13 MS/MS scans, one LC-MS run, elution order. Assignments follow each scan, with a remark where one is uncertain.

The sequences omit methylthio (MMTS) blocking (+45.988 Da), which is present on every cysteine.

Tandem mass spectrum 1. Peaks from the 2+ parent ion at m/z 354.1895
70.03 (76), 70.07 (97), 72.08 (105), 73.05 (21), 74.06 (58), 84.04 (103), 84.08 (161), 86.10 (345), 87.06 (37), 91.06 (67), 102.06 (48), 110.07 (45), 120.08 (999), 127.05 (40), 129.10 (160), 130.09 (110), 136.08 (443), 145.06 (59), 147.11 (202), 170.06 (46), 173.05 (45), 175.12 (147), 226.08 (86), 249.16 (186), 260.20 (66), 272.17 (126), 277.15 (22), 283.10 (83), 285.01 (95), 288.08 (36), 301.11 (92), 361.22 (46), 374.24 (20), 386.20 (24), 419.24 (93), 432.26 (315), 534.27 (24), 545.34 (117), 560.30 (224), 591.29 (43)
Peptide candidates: unidentified
Measured neutral mass: 706.364 Da

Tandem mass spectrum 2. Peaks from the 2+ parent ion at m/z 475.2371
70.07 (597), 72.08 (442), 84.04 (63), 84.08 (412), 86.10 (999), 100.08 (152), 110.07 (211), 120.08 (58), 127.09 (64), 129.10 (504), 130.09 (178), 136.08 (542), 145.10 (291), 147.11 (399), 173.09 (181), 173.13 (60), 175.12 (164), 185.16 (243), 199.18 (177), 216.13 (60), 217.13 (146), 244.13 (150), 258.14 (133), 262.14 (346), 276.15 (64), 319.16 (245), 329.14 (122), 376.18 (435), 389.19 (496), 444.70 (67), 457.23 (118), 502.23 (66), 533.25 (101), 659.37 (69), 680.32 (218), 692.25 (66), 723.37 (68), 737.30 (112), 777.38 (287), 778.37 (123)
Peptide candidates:
* ATPFQEEK (0.80)
* anything else (0.20)
Measured neutral mass: 948.460 Da
Identified fragments:
147.11  y1
276.15  y2
533.25  y4
680.32  y5
777.38  y6
389.19  y6^2+
173.09  b2
129.10  y1-H2O
130.09  y1-NH3
258.14  y2-H2O
145.10  a2
502.23  int. PFQE
70.07  imm. P
84.04  imm. E-H2O
84.08  imm. K-NH3
120.08  imm. F

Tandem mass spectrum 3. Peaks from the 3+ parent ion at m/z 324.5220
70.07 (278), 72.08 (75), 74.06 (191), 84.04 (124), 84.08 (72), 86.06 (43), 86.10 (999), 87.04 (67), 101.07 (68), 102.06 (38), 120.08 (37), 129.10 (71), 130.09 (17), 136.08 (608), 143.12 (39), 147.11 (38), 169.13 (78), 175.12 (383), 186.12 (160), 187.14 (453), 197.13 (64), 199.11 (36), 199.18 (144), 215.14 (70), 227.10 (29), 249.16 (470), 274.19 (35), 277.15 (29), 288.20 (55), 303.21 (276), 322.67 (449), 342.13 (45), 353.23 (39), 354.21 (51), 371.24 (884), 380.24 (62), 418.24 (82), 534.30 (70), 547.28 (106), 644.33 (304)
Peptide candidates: unassigned
Measured neutral mass: 970.544 Da

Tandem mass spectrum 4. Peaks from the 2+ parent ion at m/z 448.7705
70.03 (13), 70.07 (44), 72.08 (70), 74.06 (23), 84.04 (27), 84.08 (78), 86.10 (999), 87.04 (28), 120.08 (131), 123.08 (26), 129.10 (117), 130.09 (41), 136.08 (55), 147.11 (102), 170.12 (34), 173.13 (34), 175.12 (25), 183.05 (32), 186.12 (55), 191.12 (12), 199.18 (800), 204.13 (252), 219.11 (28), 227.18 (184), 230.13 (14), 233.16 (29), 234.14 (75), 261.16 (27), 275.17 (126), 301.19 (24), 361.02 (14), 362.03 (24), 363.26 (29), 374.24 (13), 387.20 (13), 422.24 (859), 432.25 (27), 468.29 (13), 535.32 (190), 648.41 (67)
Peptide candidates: unknown
Measured neutral mass: 895.526 Da

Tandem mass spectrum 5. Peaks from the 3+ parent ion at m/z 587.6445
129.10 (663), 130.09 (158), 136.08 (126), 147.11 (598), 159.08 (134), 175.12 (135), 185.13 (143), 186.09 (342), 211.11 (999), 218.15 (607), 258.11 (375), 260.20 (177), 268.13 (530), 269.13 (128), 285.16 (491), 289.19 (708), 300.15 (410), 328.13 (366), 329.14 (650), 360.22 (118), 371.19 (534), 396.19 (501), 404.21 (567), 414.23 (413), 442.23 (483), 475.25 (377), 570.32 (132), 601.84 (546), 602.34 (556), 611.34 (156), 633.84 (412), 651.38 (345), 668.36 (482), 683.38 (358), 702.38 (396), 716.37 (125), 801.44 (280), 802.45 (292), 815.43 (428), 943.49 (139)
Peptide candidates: unidentified
Measured neutral mass: 1759.912 Da

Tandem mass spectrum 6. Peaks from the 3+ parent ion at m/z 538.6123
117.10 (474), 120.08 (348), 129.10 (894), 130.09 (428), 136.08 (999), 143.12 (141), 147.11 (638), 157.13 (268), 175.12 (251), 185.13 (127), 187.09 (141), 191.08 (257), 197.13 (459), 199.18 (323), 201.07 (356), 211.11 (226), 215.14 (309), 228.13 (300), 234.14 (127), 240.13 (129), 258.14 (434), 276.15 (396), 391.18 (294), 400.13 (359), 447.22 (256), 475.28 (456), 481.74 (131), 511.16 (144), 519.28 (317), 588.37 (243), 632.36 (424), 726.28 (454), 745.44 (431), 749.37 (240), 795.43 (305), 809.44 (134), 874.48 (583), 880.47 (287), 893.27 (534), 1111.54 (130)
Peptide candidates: unknown
Measured neutral mass: 1612.815 Da

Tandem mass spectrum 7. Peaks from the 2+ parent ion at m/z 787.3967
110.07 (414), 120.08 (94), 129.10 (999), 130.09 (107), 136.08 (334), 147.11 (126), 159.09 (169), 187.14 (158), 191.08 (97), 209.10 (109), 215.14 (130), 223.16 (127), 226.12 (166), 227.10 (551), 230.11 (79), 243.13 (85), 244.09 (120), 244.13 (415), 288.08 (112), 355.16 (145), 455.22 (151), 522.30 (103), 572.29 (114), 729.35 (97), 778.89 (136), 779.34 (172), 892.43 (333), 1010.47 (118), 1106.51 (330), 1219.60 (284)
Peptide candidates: no confident match
Measured neutral mass: 1572.779 Da

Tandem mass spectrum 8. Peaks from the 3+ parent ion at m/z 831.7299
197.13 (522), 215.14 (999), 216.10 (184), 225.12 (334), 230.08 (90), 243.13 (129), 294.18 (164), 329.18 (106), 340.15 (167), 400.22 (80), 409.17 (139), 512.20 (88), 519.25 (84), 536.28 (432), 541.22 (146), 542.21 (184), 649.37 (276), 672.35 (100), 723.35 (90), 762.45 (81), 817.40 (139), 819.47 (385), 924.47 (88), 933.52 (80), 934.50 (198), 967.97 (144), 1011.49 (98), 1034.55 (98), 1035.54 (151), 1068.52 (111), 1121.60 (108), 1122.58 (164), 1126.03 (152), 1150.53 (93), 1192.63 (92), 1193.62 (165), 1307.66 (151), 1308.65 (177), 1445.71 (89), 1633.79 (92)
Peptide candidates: unknown
Measured neutral mass: 2492.168 Da

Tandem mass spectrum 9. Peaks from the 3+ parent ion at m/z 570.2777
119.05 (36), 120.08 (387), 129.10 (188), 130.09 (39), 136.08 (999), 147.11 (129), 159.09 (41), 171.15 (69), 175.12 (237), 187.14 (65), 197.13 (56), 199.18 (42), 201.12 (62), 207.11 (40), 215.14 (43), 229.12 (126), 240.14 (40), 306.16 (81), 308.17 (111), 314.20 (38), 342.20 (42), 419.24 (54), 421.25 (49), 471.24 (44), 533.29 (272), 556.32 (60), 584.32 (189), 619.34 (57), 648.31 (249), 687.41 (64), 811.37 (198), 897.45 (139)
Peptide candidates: not identified
Measured neutral mass: 1707.811 Da

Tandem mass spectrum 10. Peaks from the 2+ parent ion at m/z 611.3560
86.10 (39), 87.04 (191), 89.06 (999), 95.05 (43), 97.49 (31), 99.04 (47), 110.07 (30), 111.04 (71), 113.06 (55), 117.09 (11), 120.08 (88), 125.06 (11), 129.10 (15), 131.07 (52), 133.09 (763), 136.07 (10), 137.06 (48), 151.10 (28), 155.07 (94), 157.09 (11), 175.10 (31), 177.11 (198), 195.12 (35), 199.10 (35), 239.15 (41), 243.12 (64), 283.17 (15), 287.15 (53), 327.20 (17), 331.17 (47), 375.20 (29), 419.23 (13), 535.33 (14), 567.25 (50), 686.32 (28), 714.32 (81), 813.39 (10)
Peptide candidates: no reliable match
Measured neutral mass: 1220.697 Da

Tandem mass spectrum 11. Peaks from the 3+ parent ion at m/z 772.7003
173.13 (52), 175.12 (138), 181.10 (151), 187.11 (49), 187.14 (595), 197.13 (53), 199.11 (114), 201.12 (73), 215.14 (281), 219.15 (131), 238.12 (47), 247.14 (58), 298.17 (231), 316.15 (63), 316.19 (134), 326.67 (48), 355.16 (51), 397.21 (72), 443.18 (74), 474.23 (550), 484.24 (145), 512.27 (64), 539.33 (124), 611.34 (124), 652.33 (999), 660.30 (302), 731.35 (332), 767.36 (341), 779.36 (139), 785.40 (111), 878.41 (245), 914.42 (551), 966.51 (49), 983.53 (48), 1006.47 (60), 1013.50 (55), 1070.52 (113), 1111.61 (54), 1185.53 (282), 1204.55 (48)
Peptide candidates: no reliable match
Measured neutral mass: 2315.079 Da

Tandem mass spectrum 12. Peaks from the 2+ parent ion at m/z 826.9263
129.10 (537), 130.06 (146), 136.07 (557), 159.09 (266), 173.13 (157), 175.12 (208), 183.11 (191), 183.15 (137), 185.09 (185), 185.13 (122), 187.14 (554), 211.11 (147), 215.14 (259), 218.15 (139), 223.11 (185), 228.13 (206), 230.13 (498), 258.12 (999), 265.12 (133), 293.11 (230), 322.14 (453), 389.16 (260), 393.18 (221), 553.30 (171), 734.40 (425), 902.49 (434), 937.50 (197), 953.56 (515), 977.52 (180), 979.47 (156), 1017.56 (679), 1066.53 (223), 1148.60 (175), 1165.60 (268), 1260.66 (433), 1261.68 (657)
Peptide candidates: unidentified
Measured neutral mass: 1651.838 Da

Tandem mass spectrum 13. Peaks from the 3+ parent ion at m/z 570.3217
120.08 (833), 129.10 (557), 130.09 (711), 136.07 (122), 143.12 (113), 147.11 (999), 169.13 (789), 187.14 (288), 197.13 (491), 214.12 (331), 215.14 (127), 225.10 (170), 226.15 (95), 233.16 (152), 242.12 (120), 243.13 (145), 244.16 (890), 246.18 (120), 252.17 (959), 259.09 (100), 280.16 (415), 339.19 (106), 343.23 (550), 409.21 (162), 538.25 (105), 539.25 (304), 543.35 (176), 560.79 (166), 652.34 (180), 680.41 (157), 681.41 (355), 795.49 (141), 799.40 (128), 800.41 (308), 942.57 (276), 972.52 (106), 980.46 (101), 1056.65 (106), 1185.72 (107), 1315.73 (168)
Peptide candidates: not identified
Measured neutral mass: 1707.943 Da

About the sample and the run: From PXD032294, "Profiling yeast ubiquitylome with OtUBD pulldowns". The sample is from Saccharomyces cerevisiae. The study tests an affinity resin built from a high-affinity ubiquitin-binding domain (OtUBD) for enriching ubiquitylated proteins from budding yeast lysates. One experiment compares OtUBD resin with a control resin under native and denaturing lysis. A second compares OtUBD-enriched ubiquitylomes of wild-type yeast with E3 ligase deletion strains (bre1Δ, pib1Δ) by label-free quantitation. Yeast grown in YPD to mid-log phase and lysed by cryogrinding with NEM. Lysate was native or urea-denatured, then pulled down with OtUBD or control resin and eluted with glycine pH 2.5. Proteins were MMTS-alkylated, trypsin-digested and analysed by LC-MS/MS on a Q Exactive. The sample: material: whole cell lysate, affinity pulldown eluate; medium: YPD; time: mid-exponential phase. Digestion enzyme: trypsin. Instrument = Q Exactive.